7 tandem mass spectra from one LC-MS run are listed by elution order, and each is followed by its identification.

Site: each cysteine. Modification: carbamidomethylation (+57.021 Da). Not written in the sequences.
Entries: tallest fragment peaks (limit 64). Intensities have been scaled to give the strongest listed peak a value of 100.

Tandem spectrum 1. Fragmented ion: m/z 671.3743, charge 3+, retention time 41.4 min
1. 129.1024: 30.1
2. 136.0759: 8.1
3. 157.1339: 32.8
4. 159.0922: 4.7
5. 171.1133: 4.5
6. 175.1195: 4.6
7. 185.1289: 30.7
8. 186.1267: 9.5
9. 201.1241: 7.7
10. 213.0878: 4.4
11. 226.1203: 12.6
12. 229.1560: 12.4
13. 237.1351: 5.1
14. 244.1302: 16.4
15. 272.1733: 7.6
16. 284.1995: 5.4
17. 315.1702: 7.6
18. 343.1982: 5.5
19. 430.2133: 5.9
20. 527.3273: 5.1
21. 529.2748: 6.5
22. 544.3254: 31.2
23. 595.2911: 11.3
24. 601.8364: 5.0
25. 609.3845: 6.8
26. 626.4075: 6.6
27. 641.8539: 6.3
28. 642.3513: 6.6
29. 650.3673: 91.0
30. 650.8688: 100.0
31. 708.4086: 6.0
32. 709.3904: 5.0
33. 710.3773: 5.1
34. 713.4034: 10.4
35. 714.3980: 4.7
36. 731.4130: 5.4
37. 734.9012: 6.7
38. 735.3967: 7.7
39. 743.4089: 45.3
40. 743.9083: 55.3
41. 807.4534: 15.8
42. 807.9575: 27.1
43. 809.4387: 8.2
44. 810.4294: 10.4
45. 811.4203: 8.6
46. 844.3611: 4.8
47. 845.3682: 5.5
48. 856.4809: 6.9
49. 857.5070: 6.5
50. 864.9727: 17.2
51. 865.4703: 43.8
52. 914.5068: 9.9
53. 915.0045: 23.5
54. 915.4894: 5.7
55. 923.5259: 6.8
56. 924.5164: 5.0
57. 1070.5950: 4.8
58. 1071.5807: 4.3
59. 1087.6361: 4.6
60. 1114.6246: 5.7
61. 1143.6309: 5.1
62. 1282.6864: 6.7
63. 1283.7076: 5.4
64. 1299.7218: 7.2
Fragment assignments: 175.12 y1, 272.17 y2, 626.41 y5, 1087.64 y9, 544.33 y9++, 601.84 y10++, 1299.72 y11, 650.37 y11++, 743.41 y12++, 807.45 y13++, 864.97 y14++, 914.51 y15++, 185.13 b2, 284.20 b3, 527.33 b5, 713.40 b6, 609.38 y5-NH3, 1070.60 y9-NH3, 1282.69 y11-NH3, 641.85 y11-NH3++, 734.90 y12-NH3++, 157.13 a2, 201.12 TV internal, 213.09 PD internal, 244.13 DK internal, 315.17 NTV internal, 343.20 VDK internal, 430.21 DKW internal, 159.09 immonium W, 642.35 y11-NH3++ isotope, 650.87 y11++ isotope, 735.40 y12-NH3++ isotope, 743.91 y12++ isotope, 807.96 y13++ isotope
Call: ALVDKWPDFNTVVVRPR
Estimated confidence: secure, 99%
PTMs: none
Matched intensity: 68%
Measured neutral mass: 2011.101 Da
Residues whose order the peaks leave open: A1-L2, F9-V12, V13-R15

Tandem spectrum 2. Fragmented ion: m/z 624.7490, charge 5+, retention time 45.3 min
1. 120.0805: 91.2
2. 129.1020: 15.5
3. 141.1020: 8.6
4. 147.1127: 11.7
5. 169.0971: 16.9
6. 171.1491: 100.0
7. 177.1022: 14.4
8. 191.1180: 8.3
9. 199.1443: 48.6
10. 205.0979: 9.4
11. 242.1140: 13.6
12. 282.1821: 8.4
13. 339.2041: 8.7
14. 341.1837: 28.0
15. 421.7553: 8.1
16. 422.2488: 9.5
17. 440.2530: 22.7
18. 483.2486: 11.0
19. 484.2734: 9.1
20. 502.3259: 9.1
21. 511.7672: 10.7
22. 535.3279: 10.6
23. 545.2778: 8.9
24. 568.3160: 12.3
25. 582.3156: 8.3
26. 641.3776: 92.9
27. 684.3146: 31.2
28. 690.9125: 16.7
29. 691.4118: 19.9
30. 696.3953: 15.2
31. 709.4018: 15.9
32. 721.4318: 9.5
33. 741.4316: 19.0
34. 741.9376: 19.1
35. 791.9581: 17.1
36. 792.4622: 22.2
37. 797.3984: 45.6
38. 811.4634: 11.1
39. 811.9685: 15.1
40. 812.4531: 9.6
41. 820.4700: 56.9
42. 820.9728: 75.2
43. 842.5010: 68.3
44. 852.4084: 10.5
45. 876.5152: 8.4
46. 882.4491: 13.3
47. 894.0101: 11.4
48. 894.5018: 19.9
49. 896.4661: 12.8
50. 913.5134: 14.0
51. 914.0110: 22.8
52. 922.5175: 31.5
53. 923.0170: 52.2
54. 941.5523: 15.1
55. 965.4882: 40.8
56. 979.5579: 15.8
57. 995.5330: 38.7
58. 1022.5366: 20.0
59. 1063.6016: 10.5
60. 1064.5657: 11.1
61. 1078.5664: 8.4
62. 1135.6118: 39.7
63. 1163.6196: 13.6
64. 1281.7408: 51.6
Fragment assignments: 147.11 y1, 502.33 y4, 842.50 y7, 421.76 y7++, 941.55 y8, 535.33 y9++, 1281.74 y11, 641.38 y11++, 690.91 y12++, 741.43 y13++, 791.96 y14++, 820.47 y15++, 894.01 y16++, 922.52 y17++, 199.14 b2, 882.45 b8, 995.53 b9, 1163.62 b11, 582.32 b11++, 129.10 y1-H2O, 811.46 y15-H2O++, 811.97 y15-NH3++, 913.51 y17-H2O++, 914.01 y17-NH3++, 171.15 a2, 141.10 PA-CO internal, 169.10 PA internal, 177.10 GF-CO internal, 205.10 GF internal, 282.18 IPA internal, 339.20 PALG internal, 341.18 PDK internal, 440.25 VPDK internal, 696.40 PKDELI internal, 120.08 immonium F, 691.41 y12++ isotope, 741.94 y13++ isotope, 792.46 y14++ isotope, 820.97 y15++ isotope, 923.02 y17++ isotope
Call: VVLNDGHFIPALGFGTTVPDKVPKDELIK
Estimated confidence: secure, 99%
PTMs: none
Matched intensity: 74%
Measured neutral mass: 3118.709 Da
Residues whose order the peaks leave open: L3-F8, P10-A11, P19-D20, P23-D25, E26-I28

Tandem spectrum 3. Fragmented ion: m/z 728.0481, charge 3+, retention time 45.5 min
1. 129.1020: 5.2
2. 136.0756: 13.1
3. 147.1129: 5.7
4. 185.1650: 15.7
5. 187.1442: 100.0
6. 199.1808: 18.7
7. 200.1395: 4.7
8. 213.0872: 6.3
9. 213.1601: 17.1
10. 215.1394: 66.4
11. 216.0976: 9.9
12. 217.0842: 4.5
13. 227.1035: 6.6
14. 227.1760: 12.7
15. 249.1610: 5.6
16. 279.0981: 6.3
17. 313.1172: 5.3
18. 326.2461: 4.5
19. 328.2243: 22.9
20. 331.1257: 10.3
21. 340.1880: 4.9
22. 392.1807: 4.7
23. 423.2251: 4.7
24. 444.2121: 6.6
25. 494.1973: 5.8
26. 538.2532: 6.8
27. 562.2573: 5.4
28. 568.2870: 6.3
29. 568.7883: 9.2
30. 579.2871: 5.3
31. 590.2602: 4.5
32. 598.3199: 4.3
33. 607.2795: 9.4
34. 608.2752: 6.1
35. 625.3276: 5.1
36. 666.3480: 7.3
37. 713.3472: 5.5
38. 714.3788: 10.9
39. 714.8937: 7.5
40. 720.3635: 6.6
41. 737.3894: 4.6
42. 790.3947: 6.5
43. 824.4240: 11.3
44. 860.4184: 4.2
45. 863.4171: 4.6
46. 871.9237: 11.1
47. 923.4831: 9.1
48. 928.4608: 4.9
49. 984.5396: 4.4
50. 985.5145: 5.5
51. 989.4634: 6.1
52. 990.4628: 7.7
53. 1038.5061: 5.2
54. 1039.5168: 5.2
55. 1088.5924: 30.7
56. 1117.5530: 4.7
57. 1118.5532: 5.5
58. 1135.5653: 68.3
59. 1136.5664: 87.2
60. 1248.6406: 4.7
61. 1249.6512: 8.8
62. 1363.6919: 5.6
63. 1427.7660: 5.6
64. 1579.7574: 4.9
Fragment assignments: 147.11 y1, 423.23 y3, 538.25 y4, 666.35 y5, 737.39 y6, 824.42 y7, 923.48 y8, 1038.51 y9, 1135.57 y10, 568.29 y10++, 1248.64 y11, 215.14 b2, 328.22 b3, 129.10 y1-H2O, 720.36 y6-NH3, 1117.55 y10-H2O, 187.14 a2, 199.18 II-CO internal, 200.14 AK internal, 213.09 PD internal, 216.10 TN internal, 217.08 DT internal, 227.18 II internal, 279.10 YD internal, 313.12 DTN-H2O internal, 331.13 DTN internal, 392.18 LYD internal, 444.21 DTNL internal, 598.32 PDVSAK internal, 136.08 immonium Y, 1039.52 y9 isotope, 1118.55 y10-H2O isotope, 1136.57 y10 isotope
Call: TIILYDTNLPDVSAKDFEK
Estimated confidence: secure, 99%
PTMs: none
Matched intensity: 69%
Measured neutral mass: 2181.122 Da
Residues whose order the peaks leave open: T1-I2, L4-N8, F17-E18

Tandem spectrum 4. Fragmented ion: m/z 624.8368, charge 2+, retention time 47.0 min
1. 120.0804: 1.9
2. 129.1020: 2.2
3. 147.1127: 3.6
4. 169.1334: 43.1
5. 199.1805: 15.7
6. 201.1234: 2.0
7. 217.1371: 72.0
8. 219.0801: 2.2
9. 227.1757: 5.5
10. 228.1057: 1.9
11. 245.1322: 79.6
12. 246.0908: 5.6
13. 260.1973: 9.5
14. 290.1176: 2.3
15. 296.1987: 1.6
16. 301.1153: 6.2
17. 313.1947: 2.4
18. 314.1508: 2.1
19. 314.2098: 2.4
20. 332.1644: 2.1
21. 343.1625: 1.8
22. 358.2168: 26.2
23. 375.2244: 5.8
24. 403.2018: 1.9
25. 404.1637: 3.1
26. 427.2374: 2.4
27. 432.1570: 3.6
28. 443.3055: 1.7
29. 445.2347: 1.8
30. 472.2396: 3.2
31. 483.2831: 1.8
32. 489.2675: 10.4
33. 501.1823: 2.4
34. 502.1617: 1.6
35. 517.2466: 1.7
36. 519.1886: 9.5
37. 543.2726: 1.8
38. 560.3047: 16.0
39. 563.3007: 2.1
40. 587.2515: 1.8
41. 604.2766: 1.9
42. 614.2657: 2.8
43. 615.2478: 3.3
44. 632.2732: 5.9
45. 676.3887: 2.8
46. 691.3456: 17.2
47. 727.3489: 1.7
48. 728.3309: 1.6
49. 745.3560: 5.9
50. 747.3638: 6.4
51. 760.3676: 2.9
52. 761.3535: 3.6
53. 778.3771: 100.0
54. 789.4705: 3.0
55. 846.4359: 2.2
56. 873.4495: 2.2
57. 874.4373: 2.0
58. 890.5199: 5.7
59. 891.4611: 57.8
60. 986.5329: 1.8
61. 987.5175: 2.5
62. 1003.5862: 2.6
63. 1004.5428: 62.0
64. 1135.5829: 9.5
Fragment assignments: 147.11 y1, 260.20 y2, 375.22 y3, 489.27 y4, 560.30 y5, 691.35 y6, 778.38 y7, 891.46 y8, 1004.54 y9, 1135.58 y10, 245.13 b2, 358.22 b3, 129.10 y1-H2O, 472.24 y4-NH3, 543.27 y5-NH3, 760.37 y7-H2O, 761.35 y7-NH3, 873.45 y8-H2O, 986.53 y9-H2O, 987.52 y9-NH3, 217.14 a2, 199.18 LI-CO internal, 201.12 IS internal, 219.08 SM internal, 227.18 LI internal, 290.12 SMA internal, 296.20 LIS-H2O internal, 301.12 AND internal, 314.15 ISM-H2O internal, 314.21 LIS internal, 332.16 ISM internal, 343.16 NDL internal, 403.20 ISMA internal, 404.16 SMAN internal, 432.16 MAND internal
Call: LMLISMANDLK
Estimated confidence: secure, 99%
PTMs: none
Matched intensity: 81%
Measured neutral mass: 1247.659 Da
Residues whose order the peaks leave open: none

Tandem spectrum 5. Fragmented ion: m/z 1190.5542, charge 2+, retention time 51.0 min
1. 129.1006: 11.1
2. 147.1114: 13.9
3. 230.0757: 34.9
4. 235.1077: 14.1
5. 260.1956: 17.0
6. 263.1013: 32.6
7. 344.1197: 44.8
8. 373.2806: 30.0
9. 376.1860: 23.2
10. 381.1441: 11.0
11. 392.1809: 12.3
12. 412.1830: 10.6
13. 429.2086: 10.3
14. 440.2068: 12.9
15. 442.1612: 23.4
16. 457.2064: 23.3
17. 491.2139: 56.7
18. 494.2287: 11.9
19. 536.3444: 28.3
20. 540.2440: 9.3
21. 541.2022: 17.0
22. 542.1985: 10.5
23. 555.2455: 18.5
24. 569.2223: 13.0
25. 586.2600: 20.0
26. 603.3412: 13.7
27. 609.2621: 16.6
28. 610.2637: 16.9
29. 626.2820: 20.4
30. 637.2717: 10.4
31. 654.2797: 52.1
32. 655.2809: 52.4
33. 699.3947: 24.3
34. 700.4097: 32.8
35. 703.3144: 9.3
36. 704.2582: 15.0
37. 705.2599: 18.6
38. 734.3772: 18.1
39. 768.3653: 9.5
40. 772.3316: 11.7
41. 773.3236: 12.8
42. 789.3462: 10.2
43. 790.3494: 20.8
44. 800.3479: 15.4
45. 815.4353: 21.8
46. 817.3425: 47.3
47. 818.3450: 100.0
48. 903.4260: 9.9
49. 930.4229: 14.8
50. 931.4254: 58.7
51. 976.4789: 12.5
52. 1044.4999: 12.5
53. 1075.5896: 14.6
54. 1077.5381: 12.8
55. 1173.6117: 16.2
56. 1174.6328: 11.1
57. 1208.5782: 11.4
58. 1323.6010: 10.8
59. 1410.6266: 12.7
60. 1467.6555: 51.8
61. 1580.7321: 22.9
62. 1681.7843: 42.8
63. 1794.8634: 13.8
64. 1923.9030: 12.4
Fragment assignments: 147.11 y1, 603.34 y5, 734.38 y6, 976.48 y8, 1077.54 y9, 1208.58 y10, 1323.60 y11, 1410.63 y12, 1467.66 y13, 1580.73 y14, 1681.78 y15, 1794.86 y16, 1923.90 y17, 230.08 b2, 344.12 b3, 457.21 b4, 129.10 y1-H2O, 569.22 b5-NH3, 429.21 a4
Call: DNNIEITLGSDMTNQMQQLSK
Estimated confidence: secure, 98%
PTMs: none
Matched intensity: 28%
Measured neutral mass: 2379.094 Da
Residues whose order the peaks leave open: D1-N2, N14-Q15, Q17-S20

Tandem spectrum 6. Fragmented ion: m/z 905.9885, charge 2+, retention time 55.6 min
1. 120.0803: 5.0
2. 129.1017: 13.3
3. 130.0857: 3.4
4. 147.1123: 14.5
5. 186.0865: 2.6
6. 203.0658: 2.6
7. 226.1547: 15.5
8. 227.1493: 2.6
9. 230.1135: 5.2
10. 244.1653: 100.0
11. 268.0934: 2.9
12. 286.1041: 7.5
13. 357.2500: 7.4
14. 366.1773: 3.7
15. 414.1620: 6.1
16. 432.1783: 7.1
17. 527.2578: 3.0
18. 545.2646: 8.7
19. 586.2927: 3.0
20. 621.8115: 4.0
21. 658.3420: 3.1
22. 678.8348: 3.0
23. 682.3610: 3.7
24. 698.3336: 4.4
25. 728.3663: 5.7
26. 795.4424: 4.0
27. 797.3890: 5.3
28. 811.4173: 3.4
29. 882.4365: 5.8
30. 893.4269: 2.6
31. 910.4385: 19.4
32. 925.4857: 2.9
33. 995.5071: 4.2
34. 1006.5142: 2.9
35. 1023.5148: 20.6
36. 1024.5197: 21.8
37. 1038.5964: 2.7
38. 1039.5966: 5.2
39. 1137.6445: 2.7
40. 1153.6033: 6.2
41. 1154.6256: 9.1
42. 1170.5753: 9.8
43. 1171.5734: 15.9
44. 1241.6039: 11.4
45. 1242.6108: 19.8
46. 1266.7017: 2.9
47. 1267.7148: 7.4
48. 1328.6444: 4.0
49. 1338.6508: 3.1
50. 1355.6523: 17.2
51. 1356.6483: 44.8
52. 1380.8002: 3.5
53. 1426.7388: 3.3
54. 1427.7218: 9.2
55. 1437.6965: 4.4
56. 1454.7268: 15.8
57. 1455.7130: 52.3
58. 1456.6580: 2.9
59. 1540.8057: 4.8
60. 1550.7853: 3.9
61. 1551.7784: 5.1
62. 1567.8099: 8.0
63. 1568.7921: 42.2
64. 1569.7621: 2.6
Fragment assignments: 147.11 y1, 244.17 y2, 357.25 y3, 1038.60 y9, 1266.70 y11, 203.07 b2, 432.18 b4, 545.26 b5, 658.34 b6, 910.44 b8, 1023.51 b9, 1170.58 b10, 1241.60 b11, 1355.65 b12, 1454.73 b13, 1567.81 b14, 129.10 y1-H2O, 130.09 y1-NH3, 226.15 y2-H2O, 286.10 b3-H2O, 414.16 b4-H2O, 1338.65 b12-NH3, 1437.70 b13-NH3, 1550.79 b14-NH3, 882.44 a8, 1426.74 a13, 186.09 AN internal, 230.11 TQ internal, 366.18 LDH internal, 120.08 immonium F, 1024.52 b9 isotope, 1551.78 b14-NH3 isotope
Call: DSTQLLDHLFANVIPK
Estimated confidence: secure, 99%
PTMs: none
Matched intensity: 55%
Measured neutral mass: 1809.962 Da
Residues whose order the peaks leave open: D1-S2, T3-Q4

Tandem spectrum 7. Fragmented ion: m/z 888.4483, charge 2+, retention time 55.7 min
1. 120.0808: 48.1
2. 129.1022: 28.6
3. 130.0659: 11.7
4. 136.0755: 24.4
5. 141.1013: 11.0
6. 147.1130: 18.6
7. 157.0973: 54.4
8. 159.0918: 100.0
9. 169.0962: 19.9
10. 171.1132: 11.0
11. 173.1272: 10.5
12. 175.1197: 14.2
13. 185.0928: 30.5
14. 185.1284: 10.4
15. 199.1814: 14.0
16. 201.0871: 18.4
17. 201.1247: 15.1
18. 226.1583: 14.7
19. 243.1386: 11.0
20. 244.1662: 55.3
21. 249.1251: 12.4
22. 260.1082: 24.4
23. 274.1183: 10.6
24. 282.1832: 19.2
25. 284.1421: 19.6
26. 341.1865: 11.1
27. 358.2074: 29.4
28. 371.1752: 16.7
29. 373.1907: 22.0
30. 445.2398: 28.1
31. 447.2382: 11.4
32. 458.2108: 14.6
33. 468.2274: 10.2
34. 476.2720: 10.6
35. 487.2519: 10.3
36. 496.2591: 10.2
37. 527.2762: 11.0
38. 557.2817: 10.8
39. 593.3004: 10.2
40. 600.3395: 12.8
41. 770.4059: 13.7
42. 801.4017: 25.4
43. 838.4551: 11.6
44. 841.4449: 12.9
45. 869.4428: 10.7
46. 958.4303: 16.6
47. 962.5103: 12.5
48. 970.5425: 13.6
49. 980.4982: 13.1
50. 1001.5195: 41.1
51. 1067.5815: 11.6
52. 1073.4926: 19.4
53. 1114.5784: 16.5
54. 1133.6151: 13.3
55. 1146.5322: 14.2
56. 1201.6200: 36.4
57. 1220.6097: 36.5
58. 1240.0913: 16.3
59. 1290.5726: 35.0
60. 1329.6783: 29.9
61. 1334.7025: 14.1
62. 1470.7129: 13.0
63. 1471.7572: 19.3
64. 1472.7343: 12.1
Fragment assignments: 175.12 y1, 801.40 y7, 1001.52 y9, 1114.58 y10, 1201.62 y11, 1329.68 y12, 201.09 b2, 468.23 y3-NH3, 557.28 b5-H2O, 120.08 immonium F, 136.08 immonium Y
Call: EAFVQSISLSATGYFR
Estimated confidence: probable, 90%
PTMs: none
Matched intensity: 21%
Measured neutral mass: 1774.882 Da
Residues whose order the peaks leave open: E1-A2, F3-V4, S8-L9, S10-F15

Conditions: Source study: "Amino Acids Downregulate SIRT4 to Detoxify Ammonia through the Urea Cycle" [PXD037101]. The sample under study is from Mus musculus. Sample conditions: material: liver; extract: carbamyl-lysine peptide immunoenrichment. Digested with trypsin. The spectra come from Orbitrap Fusion Lumos, and fragmentation was by HCD.